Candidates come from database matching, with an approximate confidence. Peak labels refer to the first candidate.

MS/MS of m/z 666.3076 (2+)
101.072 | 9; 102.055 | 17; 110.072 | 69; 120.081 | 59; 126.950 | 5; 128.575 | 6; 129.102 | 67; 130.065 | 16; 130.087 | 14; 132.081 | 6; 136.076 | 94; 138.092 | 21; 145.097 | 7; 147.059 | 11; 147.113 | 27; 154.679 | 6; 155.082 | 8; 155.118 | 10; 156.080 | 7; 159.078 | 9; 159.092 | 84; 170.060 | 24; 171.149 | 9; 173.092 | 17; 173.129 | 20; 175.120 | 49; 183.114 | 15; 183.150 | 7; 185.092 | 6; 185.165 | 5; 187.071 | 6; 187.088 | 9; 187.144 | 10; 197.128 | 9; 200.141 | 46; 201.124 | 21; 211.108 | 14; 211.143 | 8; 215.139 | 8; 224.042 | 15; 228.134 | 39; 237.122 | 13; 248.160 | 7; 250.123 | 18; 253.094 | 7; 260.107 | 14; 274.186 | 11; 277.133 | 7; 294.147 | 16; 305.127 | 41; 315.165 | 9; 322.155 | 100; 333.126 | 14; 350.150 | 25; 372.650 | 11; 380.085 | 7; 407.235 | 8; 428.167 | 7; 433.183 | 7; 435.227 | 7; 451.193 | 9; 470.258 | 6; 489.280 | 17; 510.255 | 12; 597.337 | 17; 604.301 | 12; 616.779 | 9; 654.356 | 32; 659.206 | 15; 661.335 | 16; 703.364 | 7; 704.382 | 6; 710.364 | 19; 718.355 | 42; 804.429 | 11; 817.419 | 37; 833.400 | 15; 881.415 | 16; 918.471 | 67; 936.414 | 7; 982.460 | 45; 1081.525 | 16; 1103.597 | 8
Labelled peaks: 175.120 -> y1 | 322.155 -> y2 | 661.335 -> y5 | 718.355 -> y6 | 881.415 -> y7 | 982.460 -> y8 | 350.150 -> b2 | 451.193 -> b3 | 305.127 -> y2-NH3 | 597.337 -> y5-CH4SO | 654.356 -> y6-CH4SO | 817.419 -> y7-CH4SO | 918.471 -> y8-CH4SO | 1081.525 -> y9-CH4SO | 433.183 -> b3-H2O | 102.055 -> imm(E) | 136.076 -> imm(Y) | 159.092 -> imm(W)
Matches:
#1 WYTYGPELM(ox)R (0.99)
Error: -0.7 ppm; Bond coverage: 6 of 9; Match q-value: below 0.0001; Taxon: Bacillus subtilis; Precursor neutral mass: 1330.601 Da; Order not fixed by the main ion series: W1-Y2, P6-L8

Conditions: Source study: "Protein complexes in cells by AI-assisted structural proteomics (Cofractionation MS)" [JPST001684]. The sample was taken from Bacillus subtilis subsp. subtilis str. 168. Sample conditions: strain: 168. Peptides were generated by digestion with trypsin. Run on Q Exactive.